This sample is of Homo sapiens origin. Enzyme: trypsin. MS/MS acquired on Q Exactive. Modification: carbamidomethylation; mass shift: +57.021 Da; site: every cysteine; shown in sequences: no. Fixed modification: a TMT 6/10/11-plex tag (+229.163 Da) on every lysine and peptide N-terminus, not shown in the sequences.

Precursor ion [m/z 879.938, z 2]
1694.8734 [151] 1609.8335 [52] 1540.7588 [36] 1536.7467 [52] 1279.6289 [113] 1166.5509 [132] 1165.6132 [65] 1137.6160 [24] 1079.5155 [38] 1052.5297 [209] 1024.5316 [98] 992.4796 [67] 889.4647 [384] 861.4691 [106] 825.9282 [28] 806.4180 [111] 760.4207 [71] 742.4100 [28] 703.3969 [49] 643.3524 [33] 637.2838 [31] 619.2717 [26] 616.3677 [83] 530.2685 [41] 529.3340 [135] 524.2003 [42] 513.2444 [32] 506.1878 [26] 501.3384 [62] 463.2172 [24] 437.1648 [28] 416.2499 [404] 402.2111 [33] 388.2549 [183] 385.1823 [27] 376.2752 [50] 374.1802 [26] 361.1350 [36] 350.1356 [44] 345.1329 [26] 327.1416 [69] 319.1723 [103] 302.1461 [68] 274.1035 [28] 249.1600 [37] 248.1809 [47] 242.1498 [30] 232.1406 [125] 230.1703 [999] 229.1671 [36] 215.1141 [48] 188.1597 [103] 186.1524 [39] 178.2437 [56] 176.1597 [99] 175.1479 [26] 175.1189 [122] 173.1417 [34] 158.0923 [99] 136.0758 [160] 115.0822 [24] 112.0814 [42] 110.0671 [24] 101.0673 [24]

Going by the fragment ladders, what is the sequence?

Precursor m/z = 879.938, charge = 2+, neutral mass = 1757.861 Da.

From the C-terminus, the y series, with water plus one proton (19.018) as its origin:
y1 175.1189: +156.1011 = R
y2 232.1406: +57.0217 = G
y3 319.1723: +87.0317 = S
Spacing between the final y ion and MH+: 1439.70 = a stretch of undetermined residues

b series, N-terminal residue first, counted from a proton (1.007):
b1 416.2499: +415.2426 = W with the terminal +229.16
b2 529.3340: +113.0841 = L/I
b3 616.3677: +87.0337 = S
b4 703.3969: +87.0292 = S
b5 760.4207: +57.0238 = G
b6 889.4647: +129.0440 = E
b7 1052.5297: +163.0650 = Y
b8 1165.6132: +113.0835 = L/I

Given the precursor mass, the b ion at 1165.6132 and the y ion at 319.1723 break bonds that are 275.09 apart: a gap that fits M(+15.99) + Q (order open)

Partial sequence: WLSSGEYL<275.09>SGR. L = Leu or Ile.

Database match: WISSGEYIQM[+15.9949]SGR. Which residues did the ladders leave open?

275.09 Da is QM[+15.9949], whose residues add up to 275.094.
Peptide mass: 1757.861 Da (calculated).

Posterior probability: 0.99
Fragment assignments: 136.0758 = Imm-Y, 158.0923 = y1-NH3, 175.1189 = y1, 215.1141 = y2-NH3, 230.1703 = intact tag, 232.1406 = y2, 242.1498 = internal IQ, 274.1035 = internal SGE, 302.1461 = y3-NH3, 319.1723 = y3, 350.1356 = internal GEY, 361.1350 = internal SSGE, 388.2549 = a1, 402.2111 = y4-CH4SO, 416.2499 = b1, 437.1648 = internal SGEY, 463.2172 = internal GEYI, 501.3384 = a2, 529.3340 = b2, 530.2685 = y5-CH4SO, 616.3677 = b3, 643.3524 = y6-CH4SO, 703.3969 = b4, 742.4100 = b5-H2O, 760.4207 = b5, 806.4180 = y7-CH4SO, 861.4691 = a6, 889.4647 = b6, 992.4796 = y9-CH4SO, 1024.5316 = a7, 1052.5297 = b7, 1079.5155 = y10-CH4SO, 1137.6160 = a8, 1165.6132 = b8, 1166.5509 = y11-CH4SO, 1279.6289 = y12-CH4SO